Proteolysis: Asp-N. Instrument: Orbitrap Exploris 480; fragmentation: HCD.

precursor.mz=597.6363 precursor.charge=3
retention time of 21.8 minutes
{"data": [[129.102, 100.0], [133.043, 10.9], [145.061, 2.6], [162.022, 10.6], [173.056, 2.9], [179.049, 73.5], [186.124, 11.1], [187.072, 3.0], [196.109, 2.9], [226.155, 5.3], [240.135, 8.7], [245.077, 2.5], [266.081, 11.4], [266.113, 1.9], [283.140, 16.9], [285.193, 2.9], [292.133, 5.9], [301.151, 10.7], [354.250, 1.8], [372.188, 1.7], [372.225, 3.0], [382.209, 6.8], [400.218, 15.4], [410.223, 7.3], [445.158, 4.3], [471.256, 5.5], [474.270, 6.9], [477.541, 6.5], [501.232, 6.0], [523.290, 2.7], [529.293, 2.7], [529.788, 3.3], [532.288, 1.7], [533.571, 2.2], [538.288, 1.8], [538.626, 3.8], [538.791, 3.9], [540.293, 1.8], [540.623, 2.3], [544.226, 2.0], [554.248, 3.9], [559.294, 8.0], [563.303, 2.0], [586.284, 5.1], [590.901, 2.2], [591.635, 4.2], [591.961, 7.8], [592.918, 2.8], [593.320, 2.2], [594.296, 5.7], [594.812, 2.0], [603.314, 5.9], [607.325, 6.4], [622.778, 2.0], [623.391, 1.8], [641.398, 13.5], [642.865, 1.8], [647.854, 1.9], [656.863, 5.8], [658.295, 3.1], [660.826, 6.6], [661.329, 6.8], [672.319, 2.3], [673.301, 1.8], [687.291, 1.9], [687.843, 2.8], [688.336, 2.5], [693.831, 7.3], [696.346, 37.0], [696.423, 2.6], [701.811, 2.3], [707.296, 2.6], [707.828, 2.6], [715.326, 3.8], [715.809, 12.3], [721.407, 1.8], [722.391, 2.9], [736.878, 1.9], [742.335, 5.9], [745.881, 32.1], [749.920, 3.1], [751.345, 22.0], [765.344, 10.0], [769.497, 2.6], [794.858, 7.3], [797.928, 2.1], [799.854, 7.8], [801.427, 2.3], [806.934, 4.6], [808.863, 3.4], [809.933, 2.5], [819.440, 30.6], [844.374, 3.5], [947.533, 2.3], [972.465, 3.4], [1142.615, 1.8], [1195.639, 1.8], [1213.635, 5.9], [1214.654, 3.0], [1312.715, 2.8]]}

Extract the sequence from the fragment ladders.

The precursor appears at m/z 597.6363 with charge 3+; its neutral mass is 1789.887 Da.

Series: y; read from: C-terminus; start: water plus a proton (19.018):
y1 179.049: +160.031 = C(+57.02)
y2 292.133: +113.084 = L/I
y? 594.296: +302.163 = residues not identified by this step
y? 722.391: +128.095 = K
y? 819.440: +97.049 = P
y? 947.533: +128.093 = K
From the last y ion to the intact peptide (MH+): 843.36 = residues not identified by this step

The b ions, taken from the N-terminus, build up from a proton (1.007):
b2 173.056: +172.049 = a mass that would fit D + G
b3 301.151: +128.095 = K
b4 400.218: +99.067 = V
b5 471.256: +71.038 = A
b6 586.284: +115.028 = D
b7 715.326: +129.042 = E
b8 844.374: +129.048 = E
b9 972.465: +128.091 = K

Putting the steps together: [gap 172.049]KVADEEKPK[gap 302.163]LC[Carbamidomethyl]. This is not a full sequence. Mass does not tell L from I, so L stands for either.

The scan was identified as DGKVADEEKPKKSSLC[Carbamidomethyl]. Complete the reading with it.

172.049 = DG (calculated 172.048)
302.163 = KSS (calculated 302.159)
Its calculated mass is 1789.888 Da, and the precursor gives 1789.887.

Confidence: 0.99
Assigned peaks: 179.05: y1; 292.13: y2; 594.30: y5; 722.39: y6; 819.44: y7; 410.22: y7++; 947.53: y8; 474.27: y8++; 538.79: y9++; 603.31: y10++; 660.83: y11++; 696.35: y12++; 745.88: y13++; 809.93: y14++; 559.29: y15+++; 173.06: b2; 301.15: b3; 400.22: b4; 471.26: b5; 586.28: b6; 715.33: b7; 844.37: b8; 972.47: b9; 806.93: b15++; 801.43: y7-H2O; 529.79: y9-H2O++; 736.88: y13-H2O++; 283.14: b3-H2O; 382.21: b4-H2O; 797.93: b15-H2O++; 145.06: a2; 372.23: a4; 591.64: parent-H2O+++; 591.96: parent-NH3+++; 186.12: int(GK); 187.07: int(AD); 226.16: int(KP); 245.08: int(DE); 285.19: int(GKV); 354.25: int(KPK); 445.16: int(ADEE); 641.40: int(PKKSSL); 133.04: Imm-C(cam); 661.33: y11++ iso1